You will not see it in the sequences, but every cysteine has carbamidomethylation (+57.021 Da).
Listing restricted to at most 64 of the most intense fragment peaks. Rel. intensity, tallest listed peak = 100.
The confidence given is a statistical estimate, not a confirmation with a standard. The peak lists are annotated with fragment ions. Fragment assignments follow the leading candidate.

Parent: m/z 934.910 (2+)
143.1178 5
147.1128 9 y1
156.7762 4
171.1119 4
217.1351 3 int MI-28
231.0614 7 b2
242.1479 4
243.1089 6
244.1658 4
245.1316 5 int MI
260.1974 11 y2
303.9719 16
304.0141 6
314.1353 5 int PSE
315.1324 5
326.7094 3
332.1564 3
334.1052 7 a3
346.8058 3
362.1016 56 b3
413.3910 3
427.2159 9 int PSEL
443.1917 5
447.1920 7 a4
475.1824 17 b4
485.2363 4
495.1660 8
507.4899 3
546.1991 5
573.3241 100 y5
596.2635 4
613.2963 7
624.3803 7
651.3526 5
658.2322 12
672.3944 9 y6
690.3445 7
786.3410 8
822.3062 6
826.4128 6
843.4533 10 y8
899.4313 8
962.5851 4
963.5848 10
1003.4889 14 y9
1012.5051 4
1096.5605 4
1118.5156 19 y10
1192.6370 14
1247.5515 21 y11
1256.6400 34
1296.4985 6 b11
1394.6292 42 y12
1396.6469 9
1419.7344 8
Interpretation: DDMIFEDCGNVPSELK
Confidence: 0.99
Other candidates: -
Mods: only the fixed ones; Formula: C78H121N19O30S2; Calculated mass: 1867.7968 Da; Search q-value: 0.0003; Protein match: Sodium/potassium-transporting ATPase subunit beta (ATP1B1, G3MWR4); Residues: 119-134; Neutral mass: 1867.805 Da; Residues whose order the peaks leave open: G9-N10, P12-E14
Probably co-isolated: AVAENQPFLIEAM(ox)TYR, charge 2, m/z 934.97; its peaks: 171.1119: b2; 242.1479: b3; 485.2363: b5; 613.2963: b6; 786.3410: y6; 899.4313: y7; 1256.6400: y10

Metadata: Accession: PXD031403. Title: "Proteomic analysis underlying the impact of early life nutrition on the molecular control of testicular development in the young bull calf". Sample origin: Bos taurus. Conditions of this sample: material: testes parenchyma. Protein cleavage by trypsin. Instrument: Q Exactive (fragmentation by HCD).